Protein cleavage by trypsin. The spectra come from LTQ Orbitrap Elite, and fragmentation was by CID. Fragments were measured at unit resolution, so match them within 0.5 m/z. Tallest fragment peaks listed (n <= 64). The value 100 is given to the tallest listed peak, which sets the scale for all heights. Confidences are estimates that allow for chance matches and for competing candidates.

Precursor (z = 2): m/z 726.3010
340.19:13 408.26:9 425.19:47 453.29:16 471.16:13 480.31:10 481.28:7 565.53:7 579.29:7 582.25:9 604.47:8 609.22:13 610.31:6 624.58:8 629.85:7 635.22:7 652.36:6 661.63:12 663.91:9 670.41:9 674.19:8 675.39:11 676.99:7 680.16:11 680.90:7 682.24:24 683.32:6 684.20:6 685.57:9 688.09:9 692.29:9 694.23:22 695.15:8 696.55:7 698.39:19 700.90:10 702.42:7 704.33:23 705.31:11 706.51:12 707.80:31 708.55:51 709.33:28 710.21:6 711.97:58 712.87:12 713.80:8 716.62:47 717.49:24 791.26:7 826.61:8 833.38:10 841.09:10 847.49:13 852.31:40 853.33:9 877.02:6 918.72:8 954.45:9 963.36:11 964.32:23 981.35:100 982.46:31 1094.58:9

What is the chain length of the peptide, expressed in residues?
12 residues.

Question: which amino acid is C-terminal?
Lysine (K).

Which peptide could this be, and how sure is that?
1. ENNIEENEDMSK, probability 0.99

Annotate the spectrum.
* 480.31 = y4
* 609.22 = y5
* 852.31 = y7
* 981.35 = y8
* 1094.58 = y9
* 471.16 = b4
* 963.36 = y8-H2O
* 964.32 = y8-NH3
* 340.19 = b3-H2O
* 453.29 = b4-H2O
* 582.25 = b5-H2O
* 954.45 = b8-H2O
* 610.31 = y5 M+1
* 853.33 = y7 M+1
* 982.46 = y8 M+1